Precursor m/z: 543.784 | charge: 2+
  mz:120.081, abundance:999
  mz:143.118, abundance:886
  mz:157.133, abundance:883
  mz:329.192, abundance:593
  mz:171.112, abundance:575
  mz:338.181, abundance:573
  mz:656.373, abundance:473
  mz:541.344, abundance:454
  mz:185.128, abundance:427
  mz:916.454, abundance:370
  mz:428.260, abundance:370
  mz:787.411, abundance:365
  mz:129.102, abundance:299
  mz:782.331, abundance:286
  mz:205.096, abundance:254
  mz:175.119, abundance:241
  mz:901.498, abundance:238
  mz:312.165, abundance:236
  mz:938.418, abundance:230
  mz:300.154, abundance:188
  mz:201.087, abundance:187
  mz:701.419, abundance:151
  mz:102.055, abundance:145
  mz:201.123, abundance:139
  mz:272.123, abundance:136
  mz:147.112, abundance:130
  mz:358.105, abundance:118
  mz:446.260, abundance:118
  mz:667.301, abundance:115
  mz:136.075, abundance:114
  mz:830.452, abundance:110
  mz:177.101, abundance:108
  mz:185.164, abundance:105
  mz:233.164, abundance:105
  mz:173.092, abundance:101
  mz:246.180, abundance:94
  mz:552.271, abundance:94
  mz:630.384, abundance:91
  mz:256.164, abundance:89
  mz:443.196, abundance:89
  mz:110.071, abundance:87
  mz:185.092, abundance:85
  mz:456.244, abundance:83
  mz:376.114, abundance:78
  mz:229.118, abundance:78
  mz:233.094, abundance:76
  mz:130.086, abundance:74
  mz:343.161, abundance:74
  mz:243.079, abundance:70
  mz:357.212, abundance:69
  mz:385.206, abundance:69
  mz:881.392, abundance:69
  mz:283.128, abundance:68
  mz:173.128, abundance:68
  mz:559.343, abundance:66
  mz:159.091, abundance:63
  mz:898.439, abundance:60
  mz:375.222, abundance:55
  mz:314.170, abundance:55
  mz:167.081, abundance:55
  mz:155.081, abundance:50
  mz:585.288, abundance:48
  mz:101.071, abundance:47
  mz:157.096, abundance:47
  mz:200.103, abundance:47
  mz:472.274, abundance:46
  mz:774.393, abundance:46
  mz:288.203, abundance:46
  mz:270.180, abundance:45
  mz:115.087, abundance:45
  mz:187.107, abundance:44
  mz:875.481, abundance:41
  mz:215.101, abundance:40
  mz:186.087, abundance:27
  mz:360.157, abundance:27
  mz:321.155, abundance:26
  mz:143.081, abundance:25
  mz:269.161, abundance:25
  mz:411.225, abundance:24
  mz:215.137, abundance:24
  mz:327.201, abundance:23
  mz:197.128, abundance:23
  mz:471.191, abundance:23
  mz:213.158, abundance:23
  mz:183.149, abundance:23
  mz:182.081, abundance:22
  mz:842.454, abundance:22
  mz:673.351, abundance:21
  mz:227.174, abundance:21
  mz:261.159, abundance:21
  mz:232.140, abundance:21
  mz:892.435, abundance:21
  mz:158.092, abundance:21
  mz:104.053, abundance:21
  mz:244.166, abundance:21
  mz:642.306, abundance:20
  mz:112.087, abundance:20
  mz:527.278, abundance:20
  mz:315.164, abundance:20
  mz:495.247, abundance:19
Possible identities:
* AVEMDIVPGR (0.99)
Modified residues: none | Calculated mass: 1085.5539 Da | Bonds covered: 8 of 9
Fragment ions: Imm-E = 102.055 | Imm-M = 104.053 | Imm-R-17 = 112.087 | a2 = 143.118 | y1-17 = 158.092 | b2 = 171.112 | y1 = 175.119 | y2 = 232.140 | b3 = 300.154 | y3-17 = 312.165 | y3 = 329.192 | internal EMD-18 = 358.105 | internal VEM = 360.157 | internal EMD = 376.114 | y7-18^2 = 385.206 | y4 = 428.260 | y5 = 541.344 | y6 = 656.373 | y7 = 787.411 | y8-18 = 898.439 | y8 = 916.454

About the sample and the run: Species sampled: Drosophila melanogaster. Protease used: trypsin. Instrument: Q Exactive, HCD.